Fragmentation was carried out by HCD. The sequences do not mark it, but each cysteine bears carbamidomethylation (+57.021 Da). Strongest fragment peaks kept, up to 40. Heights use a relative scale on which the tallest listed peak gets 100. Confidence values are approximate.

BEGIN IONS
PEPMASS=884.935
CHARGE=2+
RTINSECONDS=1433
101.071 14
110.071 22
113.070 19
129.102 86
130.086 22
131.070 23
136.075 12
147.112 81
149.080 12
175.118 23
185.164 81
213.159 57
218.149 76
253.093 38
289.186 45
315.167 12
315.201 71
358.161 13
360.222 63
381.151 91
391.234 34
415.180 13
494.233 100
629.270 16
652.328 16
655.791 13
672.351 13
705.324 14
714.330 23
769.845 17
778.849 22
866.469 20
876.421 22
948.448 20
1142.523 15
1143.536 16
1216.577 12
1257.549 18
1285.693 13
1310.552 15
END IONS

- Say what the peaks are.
  m/z 147.112: y1 +K
m/z 218.149: y2 +A
m/z 289.186: y3 +A
m/z 360.222: y4 +A
m/z 948.448: y9
m/z 1142.523: y11 +GH
m/z 1257.549: y12 +N[+0.9840]
m/z 629.270: y12²⁺
m/z 714.330: y14²⁺ +GL
m/z 778.849: y15²⁺ +E
m/z 213.159: b2 +LV
m/z 1310.552: b12
m/z 655.791: b12²⁺
m/z 705.324: b13²⁺ +V
m/z 129.102: y1-H2O
m/z 130.086: y1-NH3
m/z 769.845: y15-H2O²⁺
m/z 185.164: a2
m/z 876.421: parent-NH3²⁺
m/z 315.167: internal-SQV
m/z 415.180: internal-EGLN[+0.9840]
m/z 101.071: imm(Q)
m/z 110.071: imm(H)
m/z 1143.536: y11 iso1

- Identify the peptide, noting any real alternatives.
  LVEGLN[+0.9840]GHNCSQVAAAK, 99%

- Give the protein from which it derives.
  Inhibitor of Bruton tyrosine kinase (IBTK, Q9P2D0), residues 222 to 238.